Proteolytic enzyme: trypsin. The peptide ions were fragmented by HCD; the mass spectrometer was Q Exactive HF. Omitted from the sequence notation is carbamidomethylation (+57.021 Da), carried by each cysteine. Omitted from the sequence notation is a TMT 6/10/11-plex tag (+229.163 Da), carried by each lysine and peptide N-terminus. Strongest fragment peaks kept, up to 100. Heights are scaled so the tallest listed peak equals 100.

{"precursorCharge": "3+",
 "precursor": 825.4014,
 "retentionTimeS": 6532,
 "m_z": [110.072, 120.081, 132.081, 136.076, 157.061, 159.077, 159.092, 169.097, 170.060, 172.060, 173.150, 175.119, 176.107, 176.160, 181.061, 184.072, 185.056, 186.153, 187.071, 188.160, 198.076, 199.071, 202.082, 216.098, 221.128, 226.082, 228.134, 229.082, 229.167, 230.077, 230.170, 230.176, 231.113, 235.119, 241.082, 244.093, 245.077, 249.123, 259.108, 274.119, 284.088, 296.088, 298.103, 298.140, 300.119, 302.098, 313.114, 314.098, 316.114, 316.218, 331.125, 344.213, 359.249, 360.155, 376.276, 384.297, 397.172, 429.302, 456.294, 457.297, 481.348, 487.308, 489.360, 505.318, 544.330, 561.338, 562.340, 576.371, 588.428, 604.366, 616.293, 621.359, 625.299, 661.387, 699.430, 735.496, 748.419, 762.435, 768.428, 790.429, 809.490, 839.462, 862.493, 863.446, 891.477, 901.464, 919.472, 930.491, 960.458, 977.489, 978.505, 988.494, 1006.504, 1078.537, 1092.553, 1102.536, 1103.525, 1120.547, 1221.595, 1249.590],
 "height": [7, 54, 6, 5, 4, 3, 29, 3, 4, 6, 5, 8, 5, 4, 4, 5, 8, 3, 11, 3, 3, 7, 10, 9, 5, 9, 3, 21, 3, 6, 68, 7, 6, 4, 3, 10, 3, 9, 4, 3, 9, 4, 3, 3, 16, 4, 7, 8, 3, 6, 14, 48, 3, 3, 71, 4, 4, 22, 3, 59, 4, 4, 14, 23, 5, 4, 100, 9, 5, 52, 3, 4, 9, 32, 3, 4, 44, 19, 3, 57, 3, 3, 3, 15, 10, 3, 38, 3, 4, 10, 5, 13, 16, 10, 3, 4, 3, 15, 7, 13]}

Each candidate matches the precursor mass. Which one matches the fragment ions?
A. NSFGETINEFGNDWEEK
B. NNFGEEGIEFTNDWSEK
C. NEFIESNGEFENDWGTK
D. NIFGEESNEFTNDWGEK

Answer: D

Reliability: 0.99
Assigned peaks:
376.276,y1+
505.318,y2+
562.340,y3+
748.419,y4+
863.446,y5+
977.489,y6+
1078.537,y7+
344.213,b1+
457.297,b2+
604.366,b3+
661.387,b4+
790.429,b5+
919.472,b6+
1006.504,b7+
1120.547,b8+
1249.590,b9+
359.249,y1-NH3+
487.308,y2-H2O+
544.330,y3-H2O+
960.458,y6-NH3+
901.464,b6-H2O+
988.494,b7-H2O+
1102.536,b8-H2O+
1103.525,b8-NH3+
316.218,a1+
429.302,a2+
576.371,a3+
762.435,a5+
891.477,a6+
978.505,a7+
1092.553,a8+
1221.595,a9+
159.077,int GE-CO
184.072,int SN-H2O
187.071,int GE
202.082,int SN
216.098,int TN
221.128,int FT-CO
226.082,int NE-H2O
230.077,int ND
231.113,int FT-H2O
244.093,int NE
249.123,int FT
298.103,int GEE-H2O
313.114,int ESN-H2O
316.114,int GEE
331.125,int ESN
120.081,imm. F
159.092,imm. W
230.170,whole tag